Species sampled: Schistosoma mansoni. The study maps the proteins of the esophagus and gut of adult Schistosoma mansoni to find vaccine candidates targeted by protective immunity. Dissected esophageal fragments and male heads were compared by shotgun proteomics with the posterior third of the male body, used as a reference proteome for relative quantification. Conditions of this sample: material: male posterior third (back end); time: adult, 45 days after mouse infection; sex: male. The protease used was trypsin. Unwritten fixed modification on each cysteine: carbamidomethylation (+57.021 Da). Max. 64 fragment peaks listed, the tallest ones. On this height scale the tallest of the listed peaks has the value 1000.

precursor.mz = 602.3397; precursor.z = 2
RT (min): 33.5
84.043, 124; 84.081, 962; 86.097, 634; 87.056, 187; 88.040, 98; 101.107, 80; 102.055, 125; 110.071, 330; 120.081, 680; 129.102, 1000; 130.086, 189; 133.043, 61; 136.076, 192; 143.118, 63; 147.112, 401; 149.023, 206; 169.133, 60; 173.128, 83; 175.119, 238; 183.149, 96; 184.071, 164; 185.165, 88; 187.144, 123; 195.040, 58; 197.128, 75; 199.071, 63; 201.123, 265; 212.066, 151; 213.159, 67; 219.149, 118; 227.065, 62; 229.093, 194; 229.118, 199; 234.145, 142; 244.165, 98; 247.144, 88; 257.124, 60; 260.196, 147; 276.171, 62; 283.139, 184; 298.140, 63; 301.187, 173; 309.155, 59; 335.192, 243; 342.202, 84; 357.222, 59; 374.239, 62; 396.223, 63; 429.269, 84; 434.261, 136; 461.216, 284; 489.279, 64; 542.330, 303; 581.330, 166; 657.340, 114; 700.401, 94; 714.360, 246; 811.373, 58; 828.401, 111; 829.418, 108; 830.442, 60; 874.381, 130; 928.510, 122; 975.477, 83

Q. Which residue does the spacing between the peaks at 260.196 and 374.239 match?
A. The observed gap, 114.043, agrees with the residue mass of asparagine (N), 114.043.

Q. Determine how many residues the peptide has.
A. Peptide length = 11 residues.

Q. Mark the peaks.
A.
147.112 → y(1) +K
260.196 → y(2) +I
374.239 → y(3) +N
542.330 → y(5) +PA
700.401 → y(7) +SA
928.510 → y(9) +VE
276.171 → b(2) +KF
830.442 → b(8)
129.102 → y(1)-H2O
130.086 → y(1)-NH3
101.107 → a(1)
283.139 → int. PAN
396.223 → int. PANI
84.081 → immonium K-NH3
86.097 → immonium L/I
87.056 → immonium N
102.055 → immonium E
120.081 → immonium F

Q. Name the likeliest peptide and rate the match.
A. KFVESAPANIK (confidence 99%)